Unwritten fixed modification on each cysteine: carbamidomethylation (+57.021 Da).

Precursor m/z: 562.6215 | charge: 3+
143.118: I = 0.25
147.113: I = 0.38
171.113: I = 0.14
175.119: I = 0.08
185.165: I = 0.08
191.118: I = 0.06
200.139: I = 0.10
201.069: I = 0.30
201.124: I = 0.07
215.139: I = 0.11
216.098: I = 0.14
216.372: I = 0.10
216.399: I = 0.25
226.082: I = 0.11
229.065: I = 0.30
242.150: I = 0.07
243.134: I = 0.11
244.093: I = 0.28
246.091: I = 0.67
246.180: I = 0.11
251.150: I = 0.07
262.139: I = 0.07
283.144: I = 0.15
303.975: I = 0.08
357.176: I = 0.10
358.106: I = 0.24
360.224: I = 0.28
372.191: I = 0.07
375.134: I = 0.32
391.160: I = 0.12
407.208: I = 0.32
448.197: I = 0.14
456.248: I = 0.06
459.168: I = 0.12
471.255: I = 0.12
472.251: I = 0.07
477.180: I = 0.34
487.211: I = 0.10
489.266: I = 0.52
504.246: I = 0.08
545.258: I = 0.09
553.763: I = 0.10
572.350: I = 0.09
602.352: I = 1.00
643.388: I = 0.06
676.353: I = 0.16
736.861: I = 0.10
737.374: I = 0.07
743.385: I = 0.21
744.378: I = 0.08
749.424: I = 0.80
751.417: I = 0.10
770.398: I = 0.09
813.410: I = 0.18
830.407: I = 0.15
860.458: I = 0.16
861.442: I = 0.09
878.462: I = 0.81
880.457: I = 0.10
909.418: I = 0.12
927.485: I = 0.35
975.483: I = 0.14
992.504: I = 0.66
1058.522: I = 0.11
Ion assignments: y1 at 147.113, a2 at 143.118, y6 at 743.385, y7 at 830.407, b2 at 171.113, y9 at 1058.522, y6²⁺ at 372.191, y8²⁺ at 472.251
Best hit: AVESGALDLSPSFHQK [90%]
Mods: none; Chemical formula: C74H116N20O25; Monoisotopic mass: 1684.8420 Da; Explained intensity: 11%; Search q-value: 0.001; Source protein: Valine--tRNA ligase, mitochondrial (VARS2, F1N6L1); Location: 574-589; Taxon: Bos taurus
Another precursor seems to contribute: MNEFLENVK, 2+, precursor 562.28. Ions: b2 at 246.091, y2 at 246.180, y3 at 360.224, b3 at 375.134, y4 at 489.266, y5 at 602.352, y7 at 878.462, y8 at 992.504

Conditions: The sample material stems from Bos taurus. Conditions of this sample: material: testes parenchyma. The digesting enzyme was trypsin. The instrument was Q Exactive, and the fragmentation method was HCD.